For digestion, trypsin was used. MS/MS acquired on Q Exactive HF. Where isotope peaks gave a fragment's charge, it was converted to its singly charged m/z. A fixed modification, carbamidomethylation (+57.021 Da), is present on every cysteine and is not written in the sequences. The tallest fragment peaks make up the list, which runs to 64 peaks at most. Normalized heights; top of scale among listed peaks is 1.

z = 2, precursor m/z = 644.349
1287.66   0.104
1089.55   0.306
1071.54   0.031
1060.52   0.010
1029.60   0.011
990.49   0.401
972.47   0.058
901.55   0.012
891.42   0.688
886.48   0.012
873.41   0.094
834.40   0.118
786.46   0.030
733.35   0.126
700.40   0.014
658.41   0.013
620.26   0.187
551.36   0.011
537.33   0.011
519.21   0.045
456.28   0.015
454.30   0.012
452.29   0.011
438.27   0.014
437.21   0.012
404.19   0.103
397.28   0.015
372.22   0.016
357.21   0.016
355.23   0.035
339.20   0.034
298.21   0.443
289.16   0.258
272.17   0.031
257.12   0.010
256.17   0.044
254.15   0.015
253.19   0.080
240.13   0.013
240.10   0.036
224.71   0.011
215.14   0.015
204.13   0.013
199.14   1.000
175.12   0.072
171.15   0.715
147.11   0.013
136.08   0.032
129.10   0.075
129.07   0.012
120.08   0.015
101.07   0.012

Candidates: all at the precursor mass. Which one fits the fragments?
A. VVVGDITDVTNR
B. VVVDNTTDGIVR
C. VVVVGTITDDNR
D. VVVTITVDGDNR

Candidate C. b and y ions matched in the spectrum: 7 for A, 5 for B, 14 for C and 7 for D.

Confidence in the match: secure
Matched peaks:
y1 175.12
y2 289.16
y3 404.19
y4 519.21
y5 620.26
y6 733.35
y7 834.40
y8 891.42
y9 990.49
y10 1089.55
b2 199.14
b3 298.21
b4 397.28
b5 454.30
y8-H2O 873.41
y8-H2O++ 437.21
y9-H2O 972.47
y10-H2O 1071.54
a2 171.15
int. TI 215.14
int. VVG 256.17
int. VVVG 355.23
int. VVGT 357.21